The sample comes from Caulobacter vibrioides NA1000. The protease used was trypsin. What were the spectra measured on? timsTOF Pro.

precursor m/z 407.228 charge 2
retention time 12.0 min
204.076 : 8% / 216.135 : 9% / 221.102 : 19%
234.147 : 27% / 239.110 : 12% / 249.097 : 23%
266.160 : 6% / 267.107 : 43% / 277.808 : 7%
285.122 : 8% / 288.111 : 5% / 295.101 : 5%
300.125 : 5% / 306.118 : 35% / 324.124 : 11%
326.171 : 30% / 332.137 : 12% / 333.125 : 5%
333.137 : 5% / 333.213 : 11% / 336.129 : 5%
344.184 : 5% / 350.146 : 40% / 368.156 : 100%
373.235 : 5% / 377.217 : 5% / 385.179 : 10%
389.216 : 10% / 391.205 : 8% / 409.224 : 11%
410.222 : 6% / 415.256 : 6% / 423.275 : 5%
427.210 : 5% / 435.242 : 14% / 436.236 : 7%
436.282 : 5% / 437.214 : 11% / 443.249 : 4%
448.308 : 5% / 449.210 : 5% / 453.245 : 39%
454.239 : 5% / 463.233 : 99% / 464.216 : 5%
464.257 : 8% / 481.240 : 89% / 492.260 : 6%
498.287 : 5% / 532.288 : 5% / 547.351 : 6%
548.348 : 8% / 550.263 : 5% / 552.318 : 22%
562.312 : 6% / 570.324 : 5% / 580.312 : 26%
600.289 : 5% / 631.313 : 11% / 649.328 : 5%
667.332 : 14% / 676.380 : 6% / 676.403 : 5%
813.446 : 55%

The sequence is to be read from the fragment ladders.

The 2+ precursor at m/z 407.228 corresponds to a neutral mass of 812.441 Da.

From the C-terminus, the y series, with water plus one proton (19.018) as its origin:
y2 234.147: +215.129 = a mass that would fit K + S
y3 333.213: +99.066 = V
y5 547.351: +214.138 = a mass that would fit L/I + T
y6 676.380: +129.029 = E
What is left from the last y ion to MH+: 137.07 = H

b-ion ladder, read starting at the N-terminus, from a single proton (1.007):
b2 267.107: +266.100 = a mass that would fit E + H
b3 368.156: +101.049 = T
b4 481.240: +113.084 = L/I
b5 580.312: +99.072 = V
b6 667.332: +87.020 = S
From the last b ion to the whole peptide (MH+, less water): 128.11 = K

The sequence assigned to this spectrum is HETIVSK, and its computed mass is 812.439 Da. The steps do not tell L from I, so the letters chosen there are not shown by the ladders.

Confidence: confident, 99%
Peak identities:
m/z 216.135: y2-H2O
m/z 234.147: y2
m/z 239.110: a2
m/z 249.097: b2-H2O
m/z 267.107: b2
m/z 326.171: int ETI-H2O
m/z 333.213: y3
m/z 344.184: int ETI
m/z 350.146: b3-H2O
m/z 368.156: b3
m/z 443.249: int ETIV
m/z 453.245: a4
m/z 463.233: b4-H2O
m/z 481.240: b4
m/z 547.351: y5
m/z 552.318: a5
m/z 580.312: b5
m/z 649.328: b6-H2O
m/z 667.332: b6
m/z 676.380: y6
m/z 813.446: p